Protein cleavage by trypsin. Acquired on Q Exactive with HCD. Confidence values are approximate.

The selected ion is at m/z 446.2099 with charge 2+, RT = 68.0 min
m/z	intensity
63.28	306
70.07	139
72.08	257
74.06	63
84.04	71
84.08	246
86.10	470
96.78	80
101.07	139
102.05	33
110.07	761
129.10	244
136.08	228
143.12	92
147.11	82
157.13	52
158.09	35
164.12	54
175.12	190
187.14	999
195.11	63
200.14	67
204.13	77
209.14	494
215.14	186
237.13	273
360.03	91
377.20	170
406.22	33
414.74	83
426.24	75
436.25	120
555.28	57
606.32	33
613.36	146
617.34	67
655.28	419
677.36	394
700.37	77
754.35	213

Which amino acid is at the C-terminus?
Arginine, symbol R.

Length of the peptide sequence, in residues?
Residue count: 7.

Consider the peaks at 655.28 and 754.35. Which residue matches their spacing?
The interval measures 99.07 and matches valine (V), residue mass 99.07.

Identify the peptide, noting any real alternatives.
HVYDMAR (confidence 98%)

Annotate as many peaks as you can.
72.08 -> imm. V; 110.07 -> imm. H; 136.08 -> imm. Y; 158.09 -> y1-NH3; 175.12 -> y1; 209.14 -> a2; 237.13 -> b2; 377.20 -> y3; 655.28 -> y5; 754.35 -> y6

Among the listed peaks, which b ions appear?
b2.